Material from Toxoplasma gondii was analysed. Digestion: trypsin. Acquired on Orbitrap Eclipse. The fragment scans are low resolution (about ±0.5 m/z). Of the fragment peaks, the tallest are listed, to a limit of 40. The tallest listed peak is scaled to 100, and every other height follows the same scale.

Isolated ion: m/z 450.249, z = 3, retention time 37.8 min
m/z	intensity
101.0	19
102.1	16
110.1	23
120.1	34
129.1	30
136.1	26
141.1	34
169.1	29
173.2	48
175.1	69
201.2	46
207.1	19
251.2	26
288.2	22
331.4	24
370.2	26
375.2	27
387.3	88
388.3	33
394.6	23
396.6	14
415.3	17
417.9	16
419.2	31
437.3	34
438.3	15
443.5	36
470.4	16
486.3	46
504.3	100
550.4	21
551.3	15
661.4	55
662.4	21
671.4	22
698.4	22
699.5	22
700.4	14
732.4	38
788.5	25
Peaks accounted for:
175.1	y1
387.3	y3
486.3	y4
671.4	y6
251.2	b2
437.3	b4
550.4	b5
370.2	y3-NH3
110.1	H immonium
388.3	y3+i
Best match: HLSVLQNAVPDR [almost certain]
Formula: C58H97N19O18
Calculated monoisotopic mass: 1347.7259 Da
Cleavages seen: 7 of 11
From protein: Uncharacterized protein (TGME49_263200, S8GMF3)
Organism: Toxoplasma gondii
Precursor neutral mass: 1347.725 Da